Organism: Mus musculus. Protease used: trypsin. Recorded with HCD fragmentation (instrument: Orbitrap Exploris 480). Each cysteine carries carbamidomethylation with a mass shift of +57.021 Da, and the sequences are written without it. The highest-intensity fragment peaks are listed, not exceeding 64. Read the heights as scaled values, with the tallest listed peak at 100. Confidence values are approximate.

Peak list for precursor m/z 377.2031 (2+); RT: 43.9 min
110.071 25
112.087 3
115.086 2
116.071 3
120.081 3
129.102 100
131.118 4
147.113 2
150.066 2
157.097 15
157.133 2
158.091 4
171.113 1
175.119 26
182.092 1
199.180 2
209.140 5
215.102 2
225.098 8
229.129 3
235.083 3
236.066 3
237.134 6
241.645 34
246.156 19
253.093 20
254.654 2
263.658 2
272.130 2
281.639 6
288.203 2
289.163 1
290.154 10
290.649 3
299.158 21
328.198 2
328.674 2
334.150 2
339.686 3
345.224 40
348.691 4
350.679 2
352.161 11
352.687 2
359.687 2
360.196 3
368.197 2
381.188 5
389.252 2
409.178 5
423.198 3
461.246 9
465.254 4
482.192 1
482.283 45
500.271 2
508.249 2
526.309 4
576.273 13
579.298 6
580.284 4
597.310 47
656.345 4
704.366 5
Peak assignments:
175.119  y_1
246.156  y_2
345.224  y_3
482.283  y_4
241.645  y_4++
597.310  y_5
299.158  y_5++
348.691  y_6++
157.097  b_2
409.178  b_4
508.249  b_5
158.091  y_1-NH3
229.129  y_2-NH3
328.198  y_3-NH3
465.254  y_4-NH3
580.284  y_5-NH3
339.686  y_6-H2O++
129.102  a_2
381.188  a_4
368.197  prec-H2O++
171.113  internal-VA
209.140  internal-HV-CO
215.102  internal-VD
225.098  internal-DH-CO
237.134  internal-HV
253.093  internal-DH
352.161  internal-VDH
423.198  internal-DHVA
110.071  imm H
112.087  imm R-NH3
Possible sequences:
  GVDHVAR - 70%